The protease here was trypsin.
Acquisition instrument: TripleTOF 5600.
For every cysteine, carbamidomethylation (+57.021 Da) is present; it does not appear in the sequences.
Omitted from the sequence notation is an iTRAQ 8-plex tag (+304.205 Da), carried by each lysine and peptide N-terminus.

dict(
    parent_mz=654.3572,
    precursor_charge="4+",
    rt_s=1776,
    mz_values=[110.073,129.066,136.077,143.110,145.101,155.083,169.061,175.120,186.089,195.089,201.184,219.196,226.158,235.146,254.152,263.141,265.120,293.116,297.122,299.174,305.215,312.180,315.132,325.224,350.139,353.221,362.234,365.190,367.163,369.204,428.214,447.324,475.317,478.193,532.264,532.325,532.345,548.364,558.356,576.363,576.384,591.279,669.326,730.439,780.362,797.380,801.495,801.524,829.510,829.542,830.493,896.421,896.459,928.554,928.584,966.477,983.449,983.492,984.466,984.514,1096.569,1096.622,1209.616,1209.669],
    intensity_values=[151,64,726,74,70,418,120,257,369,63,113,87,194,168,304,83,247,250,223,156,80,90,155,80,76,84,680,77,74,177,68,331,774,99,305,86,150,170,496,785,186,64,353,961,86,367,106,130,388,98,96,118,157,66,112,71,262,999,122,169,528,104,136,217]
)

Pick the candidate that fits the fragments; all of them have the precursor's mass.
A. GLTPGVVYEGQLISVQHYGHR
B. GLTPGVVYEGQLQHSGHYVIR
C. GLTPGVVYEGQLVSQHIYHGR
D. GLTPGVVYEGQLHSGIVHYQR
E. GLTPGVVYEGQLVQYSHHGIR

(A)
Matches (b and y ions) = 16 for A, 9 for B, 11 for C, 9 for D and 9 for E.

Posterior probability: 0.99
Peak labels: 983.49: y8; 730.44: b5; 576.36: b3; 475.32: b2; 136.08: imm(Y); 362.23: b1; 1096.57: y9; 558.36: b3-H2O; 155.08: PG internal; 829.51: b6; 186.09: GQ internal; 797.38: y6; 669.33: y5; 447.32: a2; 532.26: y4; 254.15: PGV internal; 175.12: y1; 293.12: YE internal; 265.12: YE-CO internal; 297.12: EGQ-H2O internal; 1209.67: y10; 369.20: y3; 548.36: a3; 235.15: VY-CO internal; 896.46: y7; 299.17: GQL internal; 315.13: EGQ internal; 110.07: imm(H); 928.58: b7; 478.19: YEGQ internal; 312.18: y2; 780.36: y6-NH3; 353.22: PGVV internal; 263.14: VY internal; 305.22: tag ion; 350.14: YEG internal; 428.21: EGQL internal; 195.09: GH internal